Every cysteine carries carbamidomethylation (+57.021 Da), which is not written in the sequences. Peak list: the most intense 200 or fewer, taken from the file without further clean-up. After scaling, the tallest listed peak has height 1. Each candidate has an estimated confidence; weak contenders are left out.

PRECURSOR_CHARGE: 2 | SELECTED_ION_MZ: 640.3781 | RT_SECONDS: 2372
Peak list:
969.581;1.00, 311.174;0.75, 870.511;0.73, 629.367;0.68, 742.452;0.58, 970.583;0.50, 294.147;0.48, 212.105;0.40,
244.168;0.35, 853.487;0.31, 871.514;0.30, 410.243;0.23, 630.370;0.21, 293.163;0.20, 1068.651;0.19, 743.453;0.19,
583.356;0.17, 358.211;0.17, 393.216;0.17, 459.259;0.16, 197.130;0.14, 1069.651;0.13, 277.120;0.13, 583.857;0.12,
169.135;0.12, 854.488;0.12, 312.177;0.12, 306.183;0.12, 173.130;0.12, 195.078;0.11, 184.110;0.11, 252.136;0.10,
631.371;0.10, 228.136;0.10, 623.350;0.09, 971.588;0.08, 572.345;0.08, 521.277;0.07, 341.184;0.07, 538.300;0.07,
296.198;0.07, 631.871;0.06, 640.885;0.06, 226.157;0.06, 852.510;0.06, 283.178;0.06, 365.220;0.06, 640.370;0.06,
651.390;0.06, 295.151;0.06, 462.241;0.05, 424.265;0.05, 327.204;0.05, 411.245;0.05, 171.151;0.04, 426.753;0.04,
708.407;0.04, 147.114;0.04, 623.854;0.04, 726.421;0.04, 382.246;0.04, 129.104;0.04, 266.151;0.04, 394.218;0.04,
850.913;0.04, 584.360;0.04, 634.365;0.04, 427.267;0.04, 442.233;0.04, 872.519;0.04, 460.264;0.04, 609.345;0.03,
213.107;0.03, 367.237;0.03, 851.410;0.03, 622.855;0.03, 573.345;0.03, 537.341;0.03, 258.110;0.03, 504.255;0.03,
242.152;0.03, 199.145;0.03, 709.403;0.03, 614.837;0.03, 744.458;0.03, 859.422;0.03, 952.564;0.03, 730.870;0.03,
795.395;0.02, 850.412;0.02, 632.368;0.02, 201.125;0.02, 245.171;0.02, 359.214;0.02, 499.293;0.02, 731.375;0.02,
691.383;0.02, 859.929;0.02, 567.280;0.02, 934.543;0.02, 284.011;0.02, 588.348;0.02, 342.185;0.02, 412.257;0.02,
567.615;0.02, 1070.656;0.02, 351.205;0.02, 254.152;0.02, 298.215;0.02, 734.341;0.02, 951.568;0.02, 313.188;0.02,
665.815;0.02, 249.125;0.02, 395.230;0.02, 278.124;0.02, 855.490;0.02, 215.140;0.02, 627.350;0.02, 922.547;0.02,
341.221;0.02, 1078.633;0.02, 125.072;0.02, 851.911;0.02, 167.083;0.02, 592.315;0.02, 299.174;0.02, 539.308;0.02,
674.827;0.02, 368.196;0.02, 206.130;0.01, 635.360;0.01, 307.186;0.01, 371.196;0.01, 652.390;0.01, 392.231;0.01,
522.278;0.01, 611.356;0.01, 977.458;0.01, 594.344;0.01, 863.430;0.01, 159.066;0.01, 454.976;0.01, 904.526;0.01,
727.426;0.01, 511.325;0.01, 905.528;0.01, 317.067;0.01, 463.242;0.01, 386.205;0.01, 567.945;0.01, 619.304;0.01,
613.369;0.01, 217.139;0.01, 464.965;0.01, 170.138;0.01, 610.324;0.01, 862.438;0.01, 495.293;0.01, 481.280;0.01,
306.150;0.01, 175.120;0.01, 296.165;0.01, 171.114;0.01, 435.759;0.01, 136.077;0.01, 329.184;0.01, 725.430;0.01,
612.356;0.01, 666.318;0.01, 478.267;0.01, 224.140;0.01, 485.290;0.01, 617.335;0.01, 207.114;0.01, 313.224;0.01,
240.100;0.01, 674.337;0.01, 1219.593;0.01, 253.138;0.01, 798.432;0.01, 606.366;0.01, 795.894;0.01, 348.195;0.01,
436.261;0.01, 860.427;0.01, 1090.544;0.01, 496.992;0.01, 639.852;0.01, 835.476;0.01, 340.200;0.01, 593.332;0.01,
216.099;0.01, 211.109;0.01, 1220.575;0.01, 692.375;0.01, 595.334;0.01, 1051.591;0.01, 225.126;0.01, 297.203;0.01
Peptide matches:
- NPVVQLGLTNPK	99%
Mods: none
Elemental formula: C57H98N16O17
Intensity explained: 82%
Bonds covered: 11 of 11
Protein match: Ubiquitin-associated domain-containing protein 1 (UBAC1, Q9BSL1)
Protein's organism: Homo sapiens
Order taken from the database: none
Assignments:
mz,ion
969.581,y9
311.174,b3
870.511,y8
629.367,y6
742.452,y7
970.583,y9 isotope
294.147,b3-NH3
212.105,b2
244.168,y2
853.487,y8-NH3
871.514,y8 isotope
410.243,b4
630.370,y6 isotope
293.163,b3-H2O
1068.651,y10
743.453,y7 isotope
583.356,y11++
358.211,y3
393.216,b4-NH3
459.259,y4
197.130,internal PV
1069.651,y10 isotope
583.857,y11++ isotope
169.135,internal PV-CO
854.488,y8-NH3 isotope
312.177,b3 isotope
306.183,y6-H2O++
195.078,b2-NH3
184.110,a2
631.371,y6 2nd isotope
228.136,internal VQ
971.588,y9 2nd isotope
572.345,y5
521.277,b5-NH3
341.184,y3-NH3
538.300,b5
296.198,internal PVV
226.157,y2-H2O
283.178,a3
651.390,b6
295.151,b3-NH3 isotope
327.204,internal VVQ
411.245,b4 isotope
171.151,internal VV-CO
426.753,y8-H2O++
708.407,b7
147.114,y1
382.246,a4
129.104,y1-H2O
394.218,b4-NH3 isotope
584.360,y11++ 2nd isotope
634.365,b6-NH3
442.233,y4-NH3
872.519,y8 2nd isotope
460.264,y4 isotope
213.107,b2 isotope
573.345,y5 isotope
537.341,internal PVVQL
242.152,internal QL
199.145,internal VV
744.458,y7 2nd isotope
245.171,y2 isotope
359.214,y3 isotope
691.383,b7-NH3
342.185,y3-NH3 isotope
412.257,internal QLGL
1070.656,y10 2nd isotope
951.568,y9-H2O
855.490,y8-NH3 2nd isotope
215.140,internal LT
922.547,b9
341.221,internal VQL
299.174,internal QLG
539.308,b5 isotope
652.390,b6 isotope
392.231,b4-H2O
522.278,b5-NH3 isotope
611.356,y6-H2O
904.526,b9-H2O
905.528,b9-H2O isotope
386.205,internal GLTN
170.138,internal PV-CO isotope
171.114,internal LG
435.759,y8++
329.184,internal LTN
725.430,y7-NH3
612.356,y6-H2O isotope
485.290,y9++
436.261,y8++ isotope
340.200,y3-H2O
216.099,internal TN
297.203,internal PVV isotope

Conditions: The analysed material came from Homo sapiens. Fragmentation | HCD.